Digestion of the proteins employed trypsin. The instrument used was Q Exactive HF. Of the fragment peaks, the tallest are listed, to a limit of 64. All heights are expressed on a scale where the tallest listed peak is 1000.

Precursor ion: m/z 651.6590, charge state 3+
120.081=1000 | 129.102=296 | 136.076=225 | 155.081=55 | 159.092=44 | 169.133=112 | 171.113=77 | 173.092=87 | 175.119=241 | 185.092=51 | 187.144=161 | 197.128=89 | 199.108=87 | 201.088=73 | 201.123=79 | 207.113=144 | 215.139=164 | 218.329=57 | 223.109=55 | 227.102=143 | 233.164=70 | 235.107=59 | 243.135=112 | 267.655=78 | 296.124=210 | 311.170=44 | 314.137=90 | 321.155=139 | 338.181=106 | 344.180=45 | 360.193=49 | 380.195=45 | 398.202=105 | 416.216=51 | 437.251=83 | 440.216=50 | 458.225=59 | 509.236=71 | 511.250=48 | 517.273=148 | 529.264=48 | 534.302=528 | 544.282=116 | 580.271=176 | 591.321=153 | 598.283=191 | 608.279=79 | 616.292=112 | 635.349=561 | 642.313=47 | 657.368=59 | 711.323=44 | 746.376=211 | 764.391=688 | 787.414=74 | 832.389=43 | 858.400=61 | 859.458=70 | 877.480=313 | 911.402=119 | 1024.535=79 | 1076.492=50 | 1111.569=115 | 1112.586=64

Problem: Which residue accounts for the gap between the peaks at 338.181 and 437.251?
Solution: Observed difference: 99.070. Matching residue: valine (V). Residue mass: 99.068.

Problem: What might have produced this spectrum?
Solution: EAKEASPESFLETPVYR - firm, 99%

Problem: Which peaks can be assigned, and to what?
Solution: 175.12: y1, 338.18: y2, 437.25: y3, 534.30: y4, 267.66: y4^2+, 635.35: y5, 764.39: y6, 877.48: y7, 1024.54: y8, 1111.57: y9, 201.09: b2, 458.23: b4, 529.26: b5, 616.29: b6, 1076.49: b10, 321.16: y2-17, 517.27: y4-17, 746.38: y6-18, 859.46: y7-18, 311.17: b3-18, 440.22: b4-18, 511.25: b5-18, 598.28: b6-18, 911.40: b9-18, 173.09: a2, 169.13: PV-28 internal, 171.11: TP-28 internal, 185.09: SP internal, 197.13: PV internal, 199.11: TP internal, 207.11: SF-28 internal, 215.14: LE-28 internal, 227.10: PE internal, 235.11: SF internal, 243.14: LE internal, 296.12: SPE-18 internal, 314.14: SPE internal, 344.18: LET internal, 360.19: PVY internal, 416.22: KEAS internal, 120.08: F immonium, 136.08: Y immonium